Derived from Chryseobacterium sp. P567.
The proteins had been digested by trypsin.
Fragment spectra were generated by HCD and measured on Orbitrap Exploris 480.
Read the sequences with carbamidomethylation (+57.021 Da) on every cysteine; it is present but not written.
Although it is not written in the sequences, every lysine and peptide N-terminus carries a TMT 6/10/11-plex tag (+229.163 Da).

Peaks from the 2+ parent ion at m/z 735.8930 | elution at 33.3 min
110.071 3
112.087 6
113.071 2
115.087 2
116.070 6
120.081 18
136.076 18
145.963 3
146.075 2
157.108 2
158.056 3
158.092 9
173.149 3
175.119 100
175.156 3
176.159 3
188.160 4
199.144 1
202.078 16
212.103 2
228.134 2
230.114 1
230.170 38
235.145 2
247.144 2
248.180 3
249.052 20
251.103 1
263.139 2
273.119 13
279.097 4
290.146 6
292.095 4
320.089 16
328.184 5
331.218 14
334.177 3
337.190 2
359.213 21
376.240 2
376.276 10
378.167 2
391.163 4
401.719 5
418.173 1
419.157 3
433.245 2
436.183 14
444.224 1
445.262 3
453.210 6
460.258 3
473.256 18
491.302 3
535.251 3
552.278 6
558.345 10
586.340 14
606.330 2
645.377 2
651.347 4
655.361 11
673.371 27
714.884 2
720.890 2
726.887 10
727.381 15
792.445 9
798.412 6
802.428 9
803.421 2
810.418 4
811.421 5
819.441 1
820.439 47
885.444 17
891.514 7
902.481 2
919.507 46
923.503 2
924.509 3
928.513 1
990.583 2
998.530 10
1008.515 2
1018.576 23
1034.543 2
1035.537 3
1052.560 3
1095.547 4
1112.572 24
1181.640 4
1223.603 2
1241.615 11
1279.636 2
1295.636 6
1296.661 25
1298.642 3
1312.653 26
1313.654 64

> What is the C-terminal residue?
Arginine, written R.

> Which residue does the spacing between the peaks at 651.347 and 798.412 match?
Observed difference: 147.065. Matching residue: phenylalanine (F). Residue mass: 147.068.

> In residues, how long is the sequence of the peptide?
It contains 10 residues.

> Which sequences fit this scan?
ENLSFVVYDR (0.99)

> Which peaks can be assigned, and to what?
112.087: imm(R-NH3), 120.081: imm(F), 136.076: imm(Y), 157.108: y1-H2O, 158.092: y1-NH3, 175.119: y1, 199.144: int(VV), 228.134: int(NL), 230.170: cleaved tag, 235.145: int(VY-CO), 247.144: int(FV), 251.103: int(YD-CO), 263.139: int(VY), 273.119: y2-NH3, 279.097: int(YD), 290.146: y2, 331.218: a1, 334.177: int(SFV), 359.213: b1, 378.167: int(VYD), 433.245: int(SFVV), 436.183: y3-NH3, 445.262: a2, 453.210: y3, 473.256: b2, 535.251: y4-NH3, 552.278: y4, 558.345: a3, 586.340: b3, 645.377: a4, 651.347: y5, 655.361: b4-H2O, 673.371: b4, 726.887: precursor-H2O^2, 727.381: precursor-NH3^2, 792.445: a5, 798.412: y6, 802.428: b5-H2O, 803.421: b5-NH3, 820.439: b5, 885.444: y7, 891.514: a6, 902.481: b6-NH3, 919.507: b6, 990.583: a7, 998.530: y8, 1018.576: b7, 1095.547: y9-NH3, 1112.572: y9, 1181.640: b8, 1279.636: b9-NH3, 1296.661: b9

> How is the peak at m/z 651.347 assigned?
Peak m/z 651.347 -> y5: the last 5 residues (VVYDR), charge 1+.

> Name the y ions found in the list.
y1, y2, y3, y4, y5, y6, y7, y8 and y9.

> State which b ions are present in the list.
b1, b2, b3, b4, b5, b6, b7, b8 and b9.

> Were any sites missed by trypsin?
Missed cleavages: none.